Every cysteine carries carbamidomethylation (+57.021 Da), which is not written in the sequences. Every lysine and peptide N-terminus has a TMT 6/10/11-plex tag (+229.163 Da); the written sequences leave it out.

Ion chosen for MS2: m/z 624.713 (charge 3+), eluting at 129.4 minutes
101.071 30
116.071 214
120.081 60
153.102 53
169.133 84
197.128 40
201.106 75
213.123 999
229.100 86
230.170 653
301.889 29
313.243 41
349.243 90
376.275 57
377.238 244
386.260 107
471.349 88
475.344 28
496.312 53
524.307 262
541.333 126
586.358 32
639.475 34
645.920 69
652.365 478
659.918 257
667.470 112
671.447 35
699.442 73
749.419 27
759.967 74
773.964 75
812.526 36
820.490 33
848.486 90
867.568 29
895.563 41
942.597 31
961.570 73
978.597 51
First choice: FFQPVLKPMLPP
Estimated confidence: 99%
Other contenders: -
Modified residues: only the fixed ones; Calculated monoisotopic mass: 1871.1149 Da; Bonds covered: 10 of 11; From protein: 2,4-dienoyl-CoA reductase [(3E)-enoyl-CoA-producing], mitochondrial (Decr1, Q9CQ62); Species: Mus musculus
Interpreted peaks: imm Q = 101.07 | y1 = 116.07 | imm F = 120.08 | int PV-CO = 169.13 | int PV = 197.13 | int PM-CO = 201.11 | y2 = 213.12 | int PM = 229.10 | intact tag = 230.17 | a1 = 349.24 | b1 = 377.24 | int LK = 471.35 | a2 = 496.31 | b2 = 524.31 | int KPM = 586.36 | b3 = 652.37 | b7++ = 659.92 | int PVLK = 667.47 | b8-H2O++ = 699.44 | b4 = 749.42 | b9++ = 773.96 | a5 = 820.49 | b5 = 848.49 | int PVLKPM = 895.56 | b6 = 961.57

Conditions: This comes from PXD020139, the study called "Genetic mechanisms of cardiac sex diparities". Species sampled: Mus musculus. Hearts lysed with or without subcellular fractionation, reduced (TCEP), alkylated (CAM), methanol/chloroform precipitated, trypsin digested, TMT 10-plex labelled (adult) or label-free (e9.5), StageTip or high-pH reversed-phase fractionated into 10 fractions, LC-MS/MS on Q Exactive HF. Sample conditions: material: heart; mixed conditions: sexes and strains or genotypes in one TMT set; fraction: 3. The enzyme used for digestion was trypsin. Which instrument and fragmentation? Q Exactive HF and HCD.